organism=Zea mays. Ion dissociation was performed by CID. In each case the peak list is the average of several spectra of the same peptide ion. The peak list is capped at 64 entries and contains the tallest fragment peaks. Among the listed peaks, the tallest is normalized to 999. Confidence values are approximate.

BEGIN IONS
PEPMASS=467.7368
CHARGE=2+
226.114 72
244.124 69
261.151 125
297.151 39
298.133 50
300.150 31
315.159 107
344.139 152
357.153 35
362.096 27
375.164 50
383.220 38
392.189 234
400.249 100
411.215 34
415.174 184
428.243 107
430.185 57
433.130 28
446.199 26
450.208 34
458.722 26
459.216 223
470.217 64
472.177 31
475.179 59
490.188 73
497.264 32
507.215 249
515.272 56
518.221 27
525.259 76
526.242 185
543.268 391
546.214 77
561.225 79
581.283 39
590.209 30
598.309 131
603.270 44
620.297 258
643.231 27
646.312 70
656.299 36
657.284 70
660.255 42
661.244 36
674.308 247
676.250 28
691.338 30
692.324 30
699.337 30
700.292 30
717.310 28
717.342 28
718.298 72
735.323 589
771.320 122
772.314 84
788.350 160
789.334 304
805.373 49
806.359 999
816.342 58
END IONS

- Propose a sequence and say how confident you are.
  KADIDMNK (0.99)

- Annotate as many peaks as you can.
  244.12  y2-NH3
261.15  y2
297.15  b3-H2O
298.13  b3-NH3
300.15  internal ADI
315.16  b3
344.14  internal DID
375.16  y3-NH3
392.19  y3
400.25  a4
411.22  b4-NH3
415.17  internal ADID
428.24  b4
458.72  p-H2O^2
459.22  p-NH3^2
475.18  internal DIDM
490.19  y4-NH3
507.22  y4
515.27  a5
525.26  b5-H2O
526.24  b5-NH3
543.27  b5
603.27  y5-NH3
620.30  y5
646.31  a6
656.30  b6-H2O
657.28  b6-NH3
674.31  b6
717.31  y6-H2O
718.30  y6-NH3
735.32  y6
771.32  b7-NH3
772.31  b7-NH3 iso1
788.35  b7
789.33  y7-NH3
806.36  y7

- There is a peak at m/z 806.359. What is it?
  m/z 806.359 is y7: the last 7 residues (ADIDMNK), charge 1+.

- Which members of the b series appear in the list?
  b3, b4, b5, b6 and b7.

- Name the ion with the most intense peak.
  For m/z 806.359, the assignment is y7: the last 7 residues (ADIDMNK), charge 1+.

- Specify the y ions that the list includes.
  y2, y3, y4, y5, y6 and y7.